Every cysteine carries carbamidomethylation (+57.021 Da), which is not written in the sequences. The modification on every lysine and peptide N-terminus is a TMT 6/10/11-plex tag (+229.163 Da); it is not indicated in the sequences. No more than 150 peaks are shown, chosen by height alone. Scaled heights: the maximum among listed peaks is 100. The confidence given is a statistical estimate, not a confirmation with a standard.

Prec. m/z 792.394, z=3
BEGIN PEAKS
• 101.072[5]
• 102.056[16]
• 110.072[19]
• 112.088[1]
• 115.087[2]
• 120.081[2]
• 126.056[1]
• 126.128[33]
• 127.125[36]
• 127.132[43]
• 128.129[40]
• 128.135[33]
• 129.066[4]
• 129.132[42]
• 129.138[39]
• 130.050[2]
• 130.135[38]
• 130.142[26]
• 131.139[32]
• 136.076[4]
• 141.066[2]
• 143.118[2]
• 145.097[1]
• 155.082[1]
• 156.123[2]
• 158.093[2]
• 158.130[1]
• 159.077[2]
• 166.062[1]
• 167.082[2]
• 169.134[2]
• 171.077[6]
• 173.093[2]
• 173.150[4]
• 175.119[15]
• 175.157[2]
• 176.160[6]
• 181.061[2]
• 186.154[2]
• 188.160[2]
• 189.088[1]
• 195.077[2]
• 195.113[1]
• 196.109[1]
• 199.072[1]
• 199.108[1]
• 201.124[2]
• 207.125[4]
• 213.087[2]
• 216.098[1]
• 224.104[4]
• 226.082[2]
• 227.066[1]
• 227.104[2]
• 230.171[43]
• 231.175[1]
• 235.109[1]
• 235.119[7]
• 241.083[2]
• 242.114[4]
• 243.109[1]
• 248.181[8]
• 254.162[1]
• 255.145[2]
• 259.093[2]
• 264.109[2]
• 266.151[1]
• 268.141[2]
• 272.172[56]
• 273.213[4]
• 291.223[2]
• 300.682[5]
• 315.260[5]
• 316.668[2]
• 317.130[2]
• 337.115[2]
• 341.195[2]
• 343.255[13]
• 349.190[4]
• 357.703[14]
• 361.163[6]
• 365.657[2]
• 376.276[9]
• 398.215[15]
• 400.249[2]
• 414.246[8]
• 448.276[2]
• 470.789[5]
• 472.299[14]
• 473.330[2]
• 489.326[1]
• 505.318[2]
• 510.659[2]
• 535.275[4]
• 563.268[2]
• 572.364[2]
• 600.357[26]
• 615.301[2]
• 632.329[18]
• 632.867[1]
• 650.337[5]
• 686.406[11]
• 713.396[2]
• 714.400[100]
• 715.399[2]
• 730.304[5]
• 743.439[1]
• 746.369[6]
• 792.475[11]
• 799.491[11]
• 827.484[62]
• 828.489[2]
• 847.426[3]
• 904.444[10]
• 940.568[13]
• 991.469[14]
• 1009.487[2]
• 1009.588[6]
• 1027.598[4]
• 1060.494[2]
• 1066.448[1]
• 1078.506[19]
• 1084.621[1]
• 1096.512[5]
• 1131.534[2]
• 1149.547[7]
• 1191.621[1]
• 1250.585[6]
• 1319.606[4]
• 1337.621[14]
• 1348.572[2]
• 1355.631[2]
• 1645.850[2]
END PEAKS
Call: IEQNLISTASSGTNPHGS(ph)PR - near certain, 99%
Mods: phosphorylation on S18; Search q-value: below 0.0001; Protein match: Serine/threonine-protein kinase ULK2 (Ulk2, Q9QY01); Species: Mus musculus; Observed mass: 2374.160 Da
Ion assignments:
175.119,y(1)
272.172,y(2)
317.130,y(5)++
730.304,y(6)
365.657,y(6)++
1348.572,y(13)
343.255,b(1)
472.299,b(2)
600.357,b(3)
714.400,b(4)
827.484,b(5)
940.568,b(6)
1027.598,b(7)
1645.850,b(14)
158.093,y(1)-NH3
254.162,y(2)-H2O
255.145,y(2)-NH3
341.195,y(3)-H3PO4
398.215,y(4)-H3PO4
535.275,y(5)-H3PO4
268.141,y(5)-H3PO4++
632.329,y(6)-H3PO4
316.668,y(6)-H3PO4++
746.369,y(7)-H3PO4
847.426,y(8)-H3PO4
904.444,y(9)-H3PO4
991.469,y(10)-H3PO4
1078.506,y(11)-H3PO4
1149.547,y(12)-H3PO4
1250.585,y(13)-H3PO4
1337.621,y(14)-H3PO4
1009.588,b(7)-H2O
315.260,a(1)
572.364,a(3)
686.406,a(4)
799.491,a(5)
141.066,internal AS-H2O
145.097,internal TA-CO
155.082,internal TA-H2O
159.077,internal AS
171.077,internal ST-H2O
173.093,internal TA
189.088,internal ST
201.124,internal IS
207.125,internal PH-CO
216.098,internal TN
235.119,internal PH
243.109,internal QN
101.072,immonium Q
102.056,immonium E
110.072,immonium H
112.088,immonium R-NH3
230.171,tag ion
126.128,tag reporter
127.125,tag reporter
127.132,tag reporter
128.129,tag reporter
128.135,tag reporter
129.132,tag reporter
129.138,tag reporter
130.135,tag reporter
130.142,tag reporter
131.139,tag reporter
231.175,tag ion isotope
715.399,b(4) isotope
828.489,b(5) isotope

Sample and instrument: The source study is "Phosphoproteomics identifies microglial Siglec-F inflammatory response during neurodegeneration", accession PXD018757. Material from Mus musculus was analysed. The sample: method: TMT labelled, phosphopeptide enrichment, LC-MS/MS. Proteins were cut into peptides with trypsin. Fragmentation type: HCD.